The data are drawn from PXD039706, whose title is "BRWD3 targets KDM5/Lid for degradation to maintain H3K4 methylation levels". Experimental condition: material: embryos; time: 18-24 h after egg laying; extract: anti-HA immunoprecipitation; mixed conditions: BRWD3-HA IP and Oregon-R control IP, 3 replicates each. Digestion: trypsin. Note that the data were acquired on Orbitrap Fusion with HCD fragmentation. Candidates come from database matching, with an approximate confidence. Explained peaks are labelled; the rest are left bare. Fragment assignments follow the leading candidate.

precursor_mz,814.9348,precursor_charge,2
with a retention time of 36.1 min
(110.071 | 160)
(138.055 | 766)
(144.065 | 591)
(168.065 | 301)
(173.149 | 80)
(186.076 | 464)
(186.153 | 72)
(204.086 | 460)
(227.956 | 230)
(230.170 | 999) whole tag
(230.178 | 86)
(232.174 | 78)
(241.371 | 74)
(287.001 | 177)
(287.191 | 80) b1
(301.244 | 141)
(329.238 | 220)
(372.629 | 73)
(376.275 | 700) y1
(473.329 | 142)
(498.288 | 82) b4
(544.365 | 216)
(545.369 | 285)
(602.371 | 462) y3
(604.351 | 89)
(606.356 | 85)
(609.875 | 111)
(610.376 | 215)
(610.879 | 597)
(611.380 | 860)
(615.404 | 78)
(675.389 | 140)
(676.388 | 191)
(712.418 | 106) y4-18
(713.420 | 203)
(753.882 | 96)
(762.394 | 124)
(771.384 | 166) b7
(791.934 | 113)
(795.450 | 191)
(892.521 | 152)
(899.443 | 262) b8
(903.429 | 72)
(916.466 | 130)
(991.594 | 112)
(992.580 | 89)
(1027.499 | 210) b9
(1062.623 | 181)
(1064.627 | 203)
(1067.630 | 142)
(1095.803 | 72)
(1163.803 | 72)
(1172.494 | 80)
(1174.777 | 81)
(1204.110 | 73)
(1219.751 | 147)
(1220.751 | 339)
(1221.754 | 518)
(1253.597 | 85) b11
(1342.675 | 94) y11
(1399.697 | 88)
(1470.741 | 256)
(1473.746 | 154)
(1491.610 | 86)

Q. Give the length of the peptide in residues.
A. Residues: 12.

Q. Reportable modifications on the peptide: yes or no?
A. Reportable modification: yes; a TMT 6/10/11-plex tag on the N-terminus and a TMT 6/10/11-plex tag on K12.

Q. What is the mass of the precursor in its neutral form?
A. Subtract 1.00728 from the m/z and multiply the result by 2: 1627.855 Da.

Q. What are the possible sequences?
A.
1. (tmt)-GPGGGSEQQPEK(tmt) - 99%

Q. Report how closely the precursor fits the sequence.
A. Theoretical m/z = 814.9358, thus error = -1.3 ppm.